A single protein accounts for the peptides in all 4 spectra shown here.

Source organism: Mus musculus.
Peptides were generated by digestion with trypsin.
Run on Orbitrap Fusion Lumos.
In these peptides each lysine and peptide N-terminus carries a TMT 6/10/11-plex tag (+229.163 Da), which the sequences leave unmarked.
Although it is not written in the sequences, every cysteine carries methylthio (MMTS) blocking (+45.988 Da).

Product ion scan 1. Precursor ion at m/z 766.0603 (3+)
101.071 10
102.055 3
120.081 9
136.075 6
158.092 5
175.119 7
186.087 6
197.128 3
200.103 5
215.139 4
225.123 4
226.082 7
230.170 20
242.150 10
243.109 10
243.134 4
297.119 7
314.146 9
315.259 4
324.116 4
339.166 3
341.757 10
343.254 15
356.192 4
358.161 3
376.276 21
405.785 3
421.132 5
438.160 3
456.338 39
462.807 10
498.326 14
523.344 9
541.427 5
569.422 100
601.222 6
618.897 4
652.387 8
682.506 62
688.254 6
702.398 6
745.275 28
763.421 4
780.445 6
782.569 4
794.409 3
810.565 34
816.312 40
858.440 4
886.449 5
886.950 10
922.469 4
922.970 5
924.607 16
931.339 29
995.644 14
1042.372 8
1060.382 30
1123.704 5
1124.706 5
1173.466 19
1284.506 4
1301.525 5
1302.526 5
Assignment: ILIIQNAQLEDAGSYNCR
How sure: firm
Peak assignments: Imm-Q at 101.071, Imm-E at 102.055, Imm-Y at 136.075, y1-NH3 at 158.092, y1 at 175.119, int(NA) at 186.087, int(AQ) at 200.103, int(LE-CO) at 215.139, int(LE-H2O) at 225.123, whole tag at 230.170, int(IQ) at 242.150, int(QN) at 243.109, int(LE) at 243.134, int(QNA) at 314.146, a1 at 315.259, y2 at 324.116, b1 at 343.254, int(IQN) at 356.192, int(LED) at 358.161, y3-NH3 at 421.132, y3 at 438.160, b2 at 456.338, a3 at 541.427, b3 at 569.422, y4 at 601.222, b4 at 682.506, y5 at 688.254, y6 at 745.275, a5 at 782.569, b5 at 810.565, y7 at 816.312, b6 at 924.607, y8 at 931.339, b7 at 995.644, y9-H2O at 1042.372, y9 at 1060.382, b8 at 1123.704, b8 isotope at 1124.706, y10 at 1173.466, y11-NH3 at 1284.506, y11 at 1301.525, y11 isotope at 1302.526

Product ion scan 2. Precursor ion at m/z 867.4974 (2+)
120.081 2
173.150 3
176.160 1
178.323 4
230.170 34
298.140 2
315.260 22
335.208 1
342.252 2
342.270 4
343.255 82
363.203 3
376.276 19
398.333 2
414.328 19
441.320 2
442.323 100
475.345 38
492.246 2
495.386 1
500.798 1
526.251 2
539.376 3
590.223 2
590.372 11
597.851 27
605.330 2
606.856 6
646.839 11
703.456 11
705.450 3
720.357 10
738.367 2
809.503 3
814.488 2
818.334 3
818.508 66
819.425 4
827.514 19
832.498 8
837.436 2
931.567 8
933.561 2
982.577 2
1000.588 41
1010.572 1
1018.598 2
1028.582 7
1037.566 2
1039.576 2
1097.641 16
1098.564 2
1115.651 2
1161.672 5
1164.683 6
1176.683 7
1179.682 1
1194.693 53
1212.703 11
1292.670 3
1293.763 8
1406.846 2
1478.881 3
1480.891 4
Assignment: LVPPS(ph)VELDVK
How sure: firm
Peak assignments: whole tag at 230.170, a1 at 315.260, b1 at 343.255, y1 at 376.276, a2 at 414.328, b2 at 442.323, y2 at 475.345, y7-H3PO4++ at 500.798, b3 at 539.376, int(PPS(ph)VE) at 590.223, y3 at 590.372, y9-H3PO4++ at 597.851, y9++ at 646.839, y4 at 703.456, b5-H3PO4 at 705.450, y5-H2O at 814.488, parent-H3PO4++ at 818.508, y5 at 832.498, y6 at 931.567, b7-H3PO4 at 933.561, y7-H3PO4 at 1000.588, y8-H3PO4 at 1097.641, y7 at 1098.564, b9-H3PO4 at 1161.672, y9-H3PO4 at 1194.693, y9 at 1292.670, y10-H3PO4 at 1293.763

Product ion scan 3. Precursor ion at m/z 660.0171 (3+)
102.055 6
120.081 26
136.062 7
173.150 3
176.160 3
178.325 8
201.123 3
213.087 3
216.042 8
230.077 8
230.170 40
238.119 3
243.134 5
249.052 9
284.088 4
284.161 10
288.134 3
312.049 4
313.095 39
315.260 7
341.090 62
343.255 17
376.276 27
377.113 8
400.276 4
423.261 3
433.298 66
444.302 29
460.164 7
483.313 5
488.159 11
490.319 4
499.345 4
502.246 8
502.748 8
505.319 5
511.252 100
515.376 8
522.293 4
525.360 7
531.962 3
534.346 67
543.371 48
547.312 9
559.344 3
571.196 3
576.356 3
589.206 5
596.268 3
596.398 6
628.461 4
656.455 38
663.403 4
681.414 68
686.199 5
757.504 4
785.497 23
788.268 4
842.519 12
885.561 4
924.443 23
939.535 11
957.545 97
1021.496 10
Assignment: LTVLEGDPY(ph)FTGK
How sure: firm
Peak assignments: Imm-E at 102.055, Imm-F at 120.081, int(TV) at 201.123, int(DP) at 213.087, Imm-Y(ph) at 216.042, whole tag at 230.170, int(LE) at 243.134, int(PY(ph)-CO) at 313.095, a1 at 315.260, int(PY(ph)) at 341.090, b1 at 343.255, y1 at 376.276, y2 at 433.298, b2 at 444.302, int(PY(ph)F) at 488.159, y6-H2O++ at 502.246, y6-H2O++ isotope at 502.748, y6++ at 511.252, a3 at 515.376, b3-H2O at 525.360, y3 at 534.346, b3 at 543.371, int(PY(ph)FT) at 589.206, a4 at 628.461, b4 at 656.455, y4-H2O at 663.403, y4 at 681.414, a5 at 757.504, b5 at 785.497, b6 at 842.519, y5 at 924.443, b7-H2O at 939.535, b7 at 957.545, y6 at 1021.496

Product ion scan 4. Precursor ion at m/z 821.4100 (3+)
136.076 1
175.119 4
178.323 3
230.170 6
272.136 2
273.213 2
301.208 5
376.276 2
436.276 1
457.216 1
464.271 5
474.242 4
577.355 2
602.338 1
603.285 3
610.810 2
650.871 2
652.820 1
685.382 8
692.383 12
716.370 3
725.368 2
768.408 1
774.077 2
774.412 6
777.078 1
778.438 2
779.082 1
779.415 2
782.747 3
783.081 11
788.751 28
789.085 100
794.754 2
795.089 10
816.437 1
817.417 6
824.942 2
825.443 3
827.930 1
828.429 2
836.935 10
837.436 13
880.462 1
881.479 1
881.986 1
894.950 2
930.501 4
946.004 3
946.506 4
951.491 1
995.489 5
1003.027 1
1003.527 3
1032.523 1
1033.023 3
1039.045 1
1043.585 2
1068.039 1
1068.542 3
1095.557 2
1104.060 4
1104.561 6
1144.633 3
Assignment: AYIDSTDS(ph)RTLLTIENANR
How sure: firm
Peak assignments: Imm-Y at 136.076, y1 at 175.119, whole tag at 230.170, y2-NH3 at 272.136, a1 at 273.213, b1 at 301.208, a2 at 436.276, y4-NH3 at 457.216, b2 at 464.271, y4 at 474.242, b3 at 577.355, y5 at 603.285, b9-H3PO4++ at 610.810, y11++ at 650.871, y12-H3PO4++ at 685.382, b4 at 692.383, y6 at 716.370, y12-H2O++ at 725.368, b12-H3PO4++ at 774.412, b5 at 779.415, parent-H3PO4+++ at 788.751, y7 at 817.417, b13-H3PO4++ at 824.942, b13-H3PO4++ isotope at 825.443, y15-H3PO4++ at 836.935, y15-H3PO4++ isotope at 837.436, b6 at 880.462, b14-H3PO4++ at 881.479, b14-H3PO4++ isotope at 881.986, y8 at 930.501, b15-H3PO4++ at 946.004, b15-H3PO4++ isotope at 946.506, b7 at 995.489, b16-H3PO4++ at 1003.027, y18-H3PO4++ at 1032.523, y18-H3PO4++ isotope at 1033.023, y9 at 1043.585, b18-H3PO4++ at 1095.557, y10 at 1144.633

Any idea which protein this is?
Titin (Ttn, A2ASS6).